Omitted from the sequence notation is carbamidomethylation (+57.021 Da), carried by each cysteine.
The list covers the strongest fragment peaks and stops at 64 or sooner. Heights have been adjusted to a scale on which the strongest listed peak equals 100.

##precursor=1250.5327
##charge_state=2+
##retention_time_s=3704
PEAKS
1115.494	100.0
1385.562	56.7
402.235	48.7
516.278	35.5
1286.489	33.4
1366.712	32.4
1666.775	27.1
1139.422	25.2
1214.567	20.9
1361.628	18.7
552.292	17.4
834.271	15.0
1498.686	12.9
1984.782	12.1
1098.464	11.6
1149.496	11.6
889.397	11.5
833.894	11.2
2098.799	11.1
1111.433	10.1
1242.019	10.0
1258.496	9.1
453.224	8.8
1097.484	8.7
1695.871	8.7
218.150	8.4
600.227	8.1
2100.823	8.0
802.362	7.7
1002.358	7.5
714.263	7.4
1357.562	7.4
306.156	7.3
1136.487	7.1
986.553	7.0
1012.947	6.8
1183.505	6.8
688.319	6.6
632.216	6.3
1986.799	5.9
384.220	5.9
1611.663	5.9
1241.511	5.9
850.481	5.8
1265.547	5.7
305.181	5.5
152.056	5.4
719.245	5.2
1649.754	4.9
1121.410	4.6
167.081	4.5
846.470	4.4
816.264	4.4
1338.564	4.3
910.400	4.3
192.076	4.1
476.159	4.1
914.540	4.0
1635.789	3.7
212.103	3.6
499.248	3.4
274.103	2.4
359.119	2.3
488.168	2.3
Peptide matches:
- SDSGEGGEDPAHFVPESNGDNPSAK [99%]
PTMs: none
Formula: C102H150N30O44
Monoisotopic mass: 2499.0422 Da
Precursor mass error: +3.5 ppm
Cleavages seen: 15 of 24
Species: Ruegeria pomeroyi
Order not fixed by the main ion series: S1-D2, S3-E5, G6-E8, P10-A11, P15-E16, G19-D20, A24-K25
Peak identities: 212.10 = internal NP, 218.15 = y2, 274.10 = internal SGE, 305.18 = y3, 306.16 = internal PAH, 359.12 = internal GGED, 384.22 = y4-H2O, 402.24 = y4, 453.22 = internal PAHF, 476.16 = b5, 499.25 = y5-NH3, 516.28 = y5, 552.29 = internal PAHFV, 600.23 = internal PESNGD, 688.32 = y7, 719.25 = b8, 802.36 = y8, 816.26 = b9-H2O, 833.89 = y16^2, 834.27 = b9, 889.40 = y9, 1002.36 = b11, 1012.95 = y20^2, 1097.48 = y11-H2O, 1098.46 = y11-NH3, 1111.43 = a12, 1115.49 = y11, 1121.41 = b12-H2O, 1139.42 = b12, 1149.50 = y23^2, 1214.57 = y12, 1241.51 = precursor-H2O^2, 1242.02 = precursor-NH3^2, 1258.50 = a13, 1286.49 = b13, 1357.56 = a14, 1361.63 = y13, 1385.56 = b14, 1498.69 = y14, 1611.66 = b16, 1649.75 = y16-NH3, 1666.78 = y16, 1984.78 = b20, 2098.80 = b21

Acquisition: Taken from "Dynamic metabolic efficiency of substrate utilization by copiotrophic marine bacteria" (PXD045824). The study covers Alteromonas macleodii and Ruegeria pomeroyi DSS-3. Recorded for this sample: strain: DSS-3; material: cells; medium: glucose + acetate. Digestion was done with trypsin. Instrument = Orbitrap Fusion.